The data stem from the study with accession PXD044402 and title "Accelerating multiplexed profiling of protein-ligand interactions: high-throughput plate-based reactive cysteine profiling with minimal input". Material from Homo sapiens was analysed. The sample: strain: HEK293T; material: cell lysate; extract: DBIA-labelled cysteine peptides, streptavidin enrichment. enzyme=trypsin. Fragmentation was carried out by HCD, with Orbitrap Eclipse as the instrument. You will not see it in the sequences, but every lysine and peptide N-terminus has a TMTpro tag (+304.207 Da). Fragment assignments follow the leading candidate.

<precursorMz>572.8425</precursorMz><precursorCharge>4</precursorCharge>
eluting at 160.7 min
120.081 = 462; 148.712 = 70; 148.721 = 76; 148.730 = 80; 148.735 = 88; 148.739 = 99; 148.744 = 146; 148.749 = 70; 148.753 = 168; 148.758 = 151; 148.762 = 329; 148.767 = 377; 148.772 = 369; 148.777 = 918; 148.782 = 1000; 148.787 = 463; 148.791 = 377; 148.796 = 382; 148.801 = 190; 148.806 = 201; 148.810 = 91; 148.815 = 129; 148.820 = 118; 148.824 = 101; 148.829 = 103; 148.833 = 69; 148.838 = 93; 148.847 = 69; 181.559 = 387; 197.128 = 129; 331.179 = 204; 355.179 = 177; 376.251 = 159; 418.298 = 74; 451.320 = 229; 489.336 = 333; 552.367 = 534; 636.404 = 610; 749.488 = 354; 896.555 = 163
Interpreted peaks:
451.32	y1
552.37	y2
376.25	b1
489.34	b2
636.40	b3
749.49	b4
896.56	b5
120.08	Imm-F
Best candidate: AIFIFLSNAGGDLITK
Estimated probability: 0.90
Elemental formula: C95[13C]14H176N20[15N]4O28
Theoretical neutral mass: 2287.3437 Da
Precursor error: -1.2 ppm
Intensity explained: 28%
Taxon: Homo sapiens
Observed mass: 2287.341 Da